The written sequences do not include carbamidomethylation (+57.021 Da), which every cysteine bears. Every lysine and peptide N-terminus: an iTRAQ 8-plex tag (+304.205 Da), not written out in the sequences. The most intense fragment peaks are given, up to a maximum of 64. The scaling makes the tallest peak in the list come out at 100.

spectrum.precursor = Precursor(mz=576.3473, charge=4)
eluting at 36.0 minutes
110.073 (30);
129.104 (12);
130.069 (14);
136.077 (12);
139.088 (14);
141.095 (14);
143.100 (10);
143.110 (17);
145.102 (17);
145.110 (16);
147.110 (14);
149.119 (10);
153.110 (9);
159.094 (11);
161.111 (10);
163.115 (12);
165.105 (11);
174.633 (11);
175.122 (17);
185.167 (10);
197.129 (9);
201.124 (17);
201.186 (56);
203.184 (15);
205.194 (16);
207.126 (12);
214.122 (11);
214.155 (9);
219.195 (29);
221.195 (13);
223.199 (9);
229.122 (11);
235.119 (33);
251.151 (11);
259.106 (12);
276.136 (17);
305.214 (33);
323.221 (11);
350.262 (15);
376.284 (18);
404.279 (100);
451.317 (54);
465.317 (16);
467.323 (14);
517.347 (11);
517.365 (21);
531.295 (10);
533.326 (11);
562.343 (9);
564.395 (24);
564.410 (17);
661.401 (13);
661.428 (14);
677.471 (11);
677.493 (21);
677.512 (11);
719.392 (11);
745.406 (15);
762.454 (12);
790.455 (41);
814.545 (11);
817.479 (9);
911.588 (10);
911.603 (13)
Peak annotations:
H immonium 110.073
intact tag 305.214
a1 376.284
b1 404.279
y1 451.317
b2 517.365
y2 564.395
b4 661.428
y3 677.493
b5 790.455
y4 814.545
y5 911.603
Call: VLSGEFQIVNPHLLK (confidence 99%)
Chemical formula: C93[13C]14H176N26[15N]2O27 | Calculated monoisotopic mass: 2301.3670 Da | Mass error: -3.0 ppm | Share of listed intensity explained: 34% | Cleavages seen: 9 of 14 | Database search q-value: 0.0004 | From protein: Ribonucleoside-diphosphate reductase (RRM1, A0ABI7ZNT6) | Location: 629-643 | Organism: Felis catus | Measured neutral mass: 2301.360 Da

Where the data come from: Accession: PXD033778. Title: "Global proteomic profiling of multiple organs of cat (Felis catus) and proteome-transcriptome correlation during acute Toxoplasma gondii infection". Species of origin: Felis catus. Conditions of this sample: time: 7 days post-infection. The proteins were cleaved with trypsin. Which instrument? TripleTOF 5600.